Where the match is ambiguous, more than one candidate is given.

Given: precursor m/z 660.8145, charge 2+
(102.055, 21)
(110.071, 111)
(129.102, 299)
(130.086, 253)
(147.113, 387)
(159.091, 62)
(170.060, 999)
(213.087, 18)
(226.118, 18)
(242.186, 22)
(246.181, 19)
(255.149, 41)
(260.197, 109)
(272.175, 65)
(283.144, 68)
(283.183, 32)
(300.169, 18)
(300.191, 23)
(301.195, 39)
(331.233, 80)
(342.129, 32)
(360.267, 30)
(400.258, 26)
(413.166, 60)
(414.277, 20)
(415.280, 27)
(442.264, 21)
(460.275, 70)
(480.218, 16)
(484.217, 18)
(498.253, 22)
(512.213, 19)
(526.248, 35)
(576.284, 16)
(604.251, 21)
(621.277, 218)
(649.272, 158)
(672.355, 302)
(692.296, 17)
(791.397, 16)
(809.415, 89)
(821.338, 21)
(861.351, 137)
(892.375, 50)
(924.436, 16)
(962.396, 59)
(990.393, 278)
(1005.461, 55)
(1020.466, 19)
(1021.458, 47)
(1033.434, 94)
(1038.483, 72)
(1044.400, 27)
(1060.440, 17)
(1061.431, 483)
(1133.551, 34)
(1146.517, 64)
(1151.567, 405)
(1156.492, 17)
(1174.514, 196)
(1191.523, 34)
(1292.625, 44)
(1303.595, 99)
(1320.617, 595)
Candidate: no reliable match

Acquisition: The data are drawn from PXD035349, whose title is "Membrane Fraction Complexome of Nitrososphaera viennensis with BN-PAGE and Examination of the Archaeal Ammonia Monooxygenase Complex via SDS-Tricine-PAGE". The material is from Nitrososphaera viennensis EN76. Sample details: strain: EN76; material: membrane fraction; medium: freshwater medium with ammonium chloride and pyruvate; setting: continuous bioreactor culture; extract: n-dodecyl-beta-D-maltoside solubilised membrane proteins, gel bands. The protein sample was treated with trypsin for digestion. For these measurements the instrument was Q Exactive HF. Where isotope peaks gave a fragment's charge, it was converted to its singly charged m/z.